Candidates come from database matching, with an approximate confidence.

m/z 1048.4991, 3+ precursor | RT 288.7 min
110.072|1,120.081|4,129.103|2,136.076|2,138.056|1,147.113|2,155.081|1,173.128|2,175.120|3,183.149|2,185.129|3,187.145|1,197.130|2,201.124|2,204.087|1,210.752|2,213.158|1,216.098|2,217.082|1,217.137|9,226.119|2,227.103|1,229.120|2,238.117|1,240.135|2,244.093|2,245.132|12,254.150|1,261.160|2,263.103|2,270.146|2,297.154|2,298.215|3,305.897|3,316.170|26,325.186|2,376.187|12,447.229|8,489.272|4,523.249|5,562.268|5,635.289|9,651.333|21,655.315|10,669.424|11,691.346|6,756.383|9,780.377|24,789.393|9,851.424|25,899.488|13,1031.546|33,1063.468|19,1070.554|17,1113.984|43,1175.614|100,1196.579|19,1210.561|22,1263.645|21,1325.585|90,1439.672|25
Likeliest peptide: MLALFDLIDTNQDNTIDTEEAKEW(+31.99)SAK
Confidence: very low
Observed mass: 3142.475 Da
Peak assignments:
imm F	120.081
y1-H2O	129.103
y1	147.113
int. LA	185.129
y2-NH3	201.124
int. TN	216.098
int. DT	217.082
a2	217.137
int. DL	229.120
int. QD	244.093
b2	245.132
int. LF	261.160
int. FD	263.103
int. LAL	298.215
b3	316.170
int. LFD	376.187
int. LFDL	489.272
y4	523.249
b6	691.346
y6	780.377
y7	851.424
y19++	1113.984
y10	1210.561
y11	1325.585

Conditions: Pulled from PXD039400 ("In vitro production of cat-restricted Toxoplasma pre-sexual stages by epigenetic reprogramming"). The study covers Homo sapiens and Toxoplasma gondii RH. Sample details: strain: RH AP2XII-1 mAID / AP2XI-2 mAID; material: infected human foreskin fibroblast cells; genotype: AP2XII-1 and AP2XI-2 conditional double knockdown (auxin-inducible degron); treatment: indole-3-acetic acid (AP2 depletion); time: 48 h; medium: DMEM with 10% fetal bovine serum. The digesting enzyme was trypsin. The mass spectrometer was Q Exactive HF.